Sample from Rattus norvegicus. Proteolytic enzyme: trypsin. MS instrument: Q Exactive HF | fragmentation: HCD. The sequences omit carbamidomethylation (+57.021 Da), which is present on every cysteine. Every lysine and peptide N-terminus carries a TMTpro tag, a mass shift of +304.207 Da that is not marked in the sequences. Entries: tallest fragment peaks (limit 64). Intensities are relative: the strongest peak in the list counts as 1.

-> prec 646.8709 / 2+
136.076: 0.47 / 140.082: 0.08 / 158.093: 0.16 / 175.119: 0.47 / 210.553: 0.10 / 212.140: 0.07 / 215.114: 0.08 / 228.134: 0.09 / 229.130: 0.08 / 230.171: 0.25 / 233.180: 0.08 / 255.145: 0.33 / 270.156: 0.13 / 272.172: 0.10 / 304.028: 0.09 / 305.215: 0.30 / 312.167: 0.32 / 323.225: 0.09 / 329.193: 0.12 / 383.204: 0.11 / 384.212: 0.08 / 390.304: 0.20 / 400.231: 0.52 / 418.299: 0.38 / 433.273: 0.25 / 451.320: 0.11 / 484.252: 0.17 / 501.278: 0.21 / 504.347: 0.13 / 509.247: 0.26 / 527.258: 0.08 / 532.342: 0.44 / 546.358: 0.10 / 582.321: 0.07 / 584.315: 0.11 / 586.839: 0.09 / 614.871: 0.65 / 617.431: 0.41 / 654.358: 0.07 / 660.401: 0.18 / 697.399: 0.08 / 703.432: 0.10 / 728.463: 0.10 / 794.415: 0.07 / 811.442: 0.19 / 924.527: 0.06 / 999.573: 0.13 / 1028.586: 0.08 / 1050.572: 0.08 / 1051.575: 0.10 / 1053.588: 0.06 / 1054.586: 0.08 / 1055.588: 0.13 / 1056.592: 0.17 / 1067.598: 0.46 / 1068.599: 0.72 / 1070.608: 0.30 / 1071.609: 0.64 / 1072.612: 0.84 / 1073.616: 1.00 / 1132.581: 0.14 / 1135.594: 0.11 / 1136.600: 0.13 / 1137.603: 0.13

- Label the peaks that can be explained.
  y1-NH3 (158.09); y1 (175.12); y2-NH3 (255.15); y2 (272.17); cleaved tag (305.22); y3-NH3 (312.17); y3 (329.19); y4-NH3 (383.20); a1 (390.30); y4 (400.23); b1 (418.30); y5-NH3 (484.25); y5 (501.28); a2 (504.35); b2 (532.34); y6-CH4SO (584.32); prec-CH4SO²⁺ (614.87); a3 (617.43); y7-CH4SO (697.40); b4-CH4SO (728.46); y8-CH4SO (811.44)

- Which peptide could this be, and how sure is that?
  LNIM(+15.99)TAGPR
Estimated probability: 99%
Other contenders: none found

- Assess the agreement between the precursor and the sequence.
  Calculation gives m/z 646.8694, hence an error of +2.3 ppm.

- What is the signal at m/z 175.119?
  Ion y1 is the peak at m/z 175.119: the last residue (R), charge 1+.

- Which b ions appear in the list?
  b1 and b2.

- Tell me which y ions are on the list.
  y1, y2, y3, y4 and y5.